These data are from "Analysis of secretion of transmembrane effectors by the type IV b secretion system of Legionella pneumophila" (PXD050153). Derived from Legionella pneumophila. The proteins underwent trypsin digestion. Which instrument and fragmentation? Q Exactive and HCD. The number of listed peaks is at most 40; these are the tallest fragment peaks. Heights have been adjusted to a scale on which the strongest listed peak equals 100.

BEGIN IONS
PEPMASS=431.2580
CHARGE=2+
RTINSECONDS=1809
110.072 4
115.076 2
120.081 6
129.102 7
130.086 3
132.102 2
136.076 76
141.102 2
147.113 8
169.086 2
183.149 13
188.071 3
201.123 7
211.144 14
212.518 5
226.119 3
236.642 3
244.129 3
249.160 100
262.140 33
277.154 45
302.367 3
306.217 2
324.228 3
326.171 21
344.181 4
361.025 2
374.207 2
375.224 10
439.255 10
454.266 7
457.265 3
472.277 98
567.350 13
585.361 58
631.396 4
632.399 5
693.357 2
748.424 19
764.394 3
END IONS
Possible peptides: {"LYLPLDK": 0.99}
Modifications: none
Precursor error: +0.8 ppm
Intensity explained: 89%
Cleavages seen: 6 of 6
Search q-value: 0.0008
Neutral mass: 860.501 Da
Cleavage: one end was not made by the enzyme
Labelled peaks: y1-H2O (129.102), y1-NH3 (130.086), immonium Y (136.076), y1 (147.113), internal-LP-CO (183.149), internal-LP (211.144), y4++ (236.642), y2-H2O (244.129), a2 (249.160), y2 (262.140), b2 (277.154), internal-LPL (324.228), internal-PLD (326.171), internal-YLP (374.207), y3 (375.224), internal-LPLD (439.255), y4-H2O (454.266), y4 (472.277), y5-H2O (567.350), y5 (585.361), y6 (748.424)